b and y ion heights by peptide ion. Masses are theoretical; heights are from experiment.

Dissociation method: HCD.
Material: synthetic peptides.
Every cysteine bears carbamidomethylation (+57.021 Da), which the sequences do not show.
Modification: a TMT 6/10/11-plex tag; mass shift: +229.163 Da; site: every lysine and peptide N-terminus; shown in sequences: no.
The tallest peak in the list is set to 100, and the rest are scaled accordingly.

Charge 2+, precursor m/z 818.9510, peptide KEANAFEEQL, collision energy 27
260.160;11(y2) 389.203;3(y3) 486.798;11(b5²⁺) 518.246;2(y4) 560.332;19(b6²⁺)
587.428;3(b1) 624.853;40(b7²⁺) 665.314;1(y5) 689.374;64(b8²⁺) 716.471;4(b2)
753.404;100(b9²⁺) 901.551;4(b4) 972.588;5(b5) 1119.656;5(b6) 1248.699;7(b7)
1377.741;7(b8)

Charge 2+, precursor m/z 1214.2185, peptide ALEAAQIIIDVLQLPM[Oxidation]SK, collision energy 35
301.207;27(b1) 376.276;82(y1) 414.291;36(b2) 463.308;27(y2) 543.334;55(b3)
614.371;45(b4) 685.408;55(b5) 707.396;82(y4) 813.467;91(b6) 820.480;18(y5)
926.551;100(b7) 948.539;9(y6) 1039.635;73(b8) 1152.719;36(b9) 1160.691;18(y8)
1267.746;55(b10) 1275.718;9(y9) 1366.814;36(b11) 1388.802;18(y10) 1479.898;27(b12)
1607.957;27(b13) 1721.041;18(b14)

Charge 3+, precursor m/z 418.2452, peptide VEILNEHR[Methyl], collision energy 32
163.600;4(y2²⁺) 189.135;17(y1) 285.143;4(y4²⁺) 326.194;29(y2) 329.239;15(b1)
341.685;3(y5²⁺) 455.236;16(y3) 458.281;100(b2) 569.279;45(y4) 571.365;62(b3)
682.363;8(y5) 684.449;8(b4) 798.492;2(b5)

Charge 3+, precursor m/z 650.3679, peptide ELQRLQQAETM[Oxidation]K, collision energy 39
359.213;100(b1) 376.276;63(y1) 378.732;31(b4²⁺) 435.274;6(b5²⁺) 472.297;93(b2)
499.303;23(b6²⁺) 523.311;3(y2) 563.333;49(b7²⁺) 598.851;45(b8²⁺) 600.355;63(b3)
624.359;4(y3) 663.372;38(b9²⁺) 713.896;14(b10²⁺) 753.401;1(y4) 756.457;8(b4)
869.541;15(b5) 997.599;15(b6) 1125.658;10(b7) 1196.695;6(b8) 1325.737;13(b9)
1426.785;4(b10) 1573.821;23(b11)

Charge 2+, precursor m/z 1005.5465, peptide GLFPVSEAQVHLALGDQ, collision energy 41
147.076;9(y1) 262.103;4(y2) 287.192;23(b1) 319.125;3(y3) 400.276;50(b2)
432.209;2(y4) 547.344;100(b3) 644.397;7(b4) 697.885;14(b11²⁺) 743.465;45(b5)
753.389;4(y7) 754.427;3(b12²⁺) 789.946;2(b13²⁺) 830.497;21(b6) 959.540;31(b7)
1030.577;33(b8) 1158.636;48(b9) 1257.704;27(b10)

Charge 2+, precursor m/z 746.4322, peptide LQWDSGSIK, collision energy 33
343.254;100(b1) 376.276;88(y1) 471.313;83(b2) 489.360;19(y2) 576.392;11(y3)
633.413;20(y4) 657.392;17(b3) 720.445;87(y5) 772.419;72(b4) 835.472;28(y6)
859.451;8(b5) 916.473;5(b6) 1003.505;12(b7) 1021.552;26(y7) 1116.589;9(b8)
1149.610;19(y8)

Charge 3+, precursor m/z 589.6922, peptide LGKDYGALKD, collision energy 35
343.254;12(b1) 379.270;6(b3²⁺) 400.276;3(b2) 436.784;100(b4²⁺) 491.303;12(y2)
518.316;8(b5²⁺) 546.826;9(b6²⁺) 582.345;17(b7²⁺) 604.387;10(y3) 638.887;11(b8²⁺)
675.424;5(y4) 684.400;2(y8²⁺) 712.911;22(y9²⁺) 732.445;12(y5) 872.561;3(b4)
895.509;30(y6) 1010.536;4(y7) 1163.682;3(b7)

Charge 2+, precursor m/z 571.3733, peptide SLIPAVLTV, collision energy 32
118.086;3(y1) 219.134;54(y2) 317.202;2(b1) 332.218;3(y3) 430.286;13(b2)
431.286;3(y4) 543.370;80(b3) 640.423;2(b4) 711.460;87(b5) 712.460;35(y7)
810.529;100(b6) 923.613;21(b7)

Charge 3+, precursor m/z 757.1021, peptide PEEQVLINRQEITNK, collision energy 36
376.276;85(y1) 456.266;50(b2) 490.319;38(y2) 559.330;12(y7²⁺) 585.308;42(b3)
591.366;88(y3) 616.351;15(y8²⁺) 654.877;38(b9²⁺) 672.893;15(y9²⁺) 704.450;62(y4)
713.367;73(b4) 718.907;4(b10²⁺) 729.435;23(y10²⁺) 778.970;15(y11²⁺) 783.428;38(b11²⁺)
812.435;100(b5) 833.493;38(y5) 839.970;15(b12²⁺) 842.999;50(y12²⁺) 890.494;12(b13²⁺)
907.520;50(y13²⁺) 925.519;85(b6) 947.515;19(b14²⁺) 961.552;42(y6) 972.042;19(y14²⁺)
1038.603;50(b7) 1152.646;19(b8) 1231.696;12(y8) 1344.780;4(y9) 1457.864;4(y10)

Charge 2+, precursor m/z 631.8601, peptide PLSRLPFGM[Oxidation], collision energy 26
166.053;48(y1) 223.075;48(y2) 342.224;14(b4²⁺) 398.766;17(b5²⁺) 440.307;21(b2)
467.196;100(y4) 520.826;29(b7²⁺) 549.337;62(b8²⁺) 580.280;21(y5) 683.440;19(b4)
796.524;40(b5) 823.413;29(y7) 936.497;21(y8) 1040.645;17(b7) 1097.667;19(b8)

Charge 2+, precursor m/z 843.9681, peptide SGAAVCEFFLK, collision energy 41
317.202;26(b1) 374.224;29(b2) 376.276;71(y1) 445.261;67(b3) 489.360;37(y2)
516.298;100(b4) 615.366;53(b5) 636.428;29(y3) 775.397;28(b6) 783.497;21(y4)
904.440;57(b7) 912.539;9(y5) 1051.508;34(b8) 1072.570;18(y6) 1171.638;11(y7)
1198.576;18(b9) 1242.675;5(y8) 1311.661;6(b10) 1313.713;2(y9) 1370.734;4(y10)

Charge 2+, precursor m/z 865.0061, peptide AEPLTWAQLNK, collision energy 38
301.207;54(b1) 376.276;30(y1) 430.250;100(b2) 490.319;32(y2) 527.303;16(b3)
603.403;27(y3) 640.387;21(b4) 731.461;18(y4) 741.434;21(b5) 802.498;23(y5)
927.514;7(b6) 988.578;11(y6) 998.551;8(b7) 1089.625;7(y7) 1126.609;7(b8)
1239.693;2(b9) 1299.762;8(y9)

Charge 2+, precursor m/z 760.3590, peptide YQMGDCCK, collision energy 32
376.276;17(y1) 393.234;43(b1) 521.292;46(b2) 536.306;16(y2) 652.333;27(b3)
696.337;97(y3) 709.354;10(b4) 811.364;13(y4) 824.381;100(b5) 868.385;54(y5)
984.412;11(b6) 999.426;56(y6) 1127.484;51(y7) 1144.442;11(b7)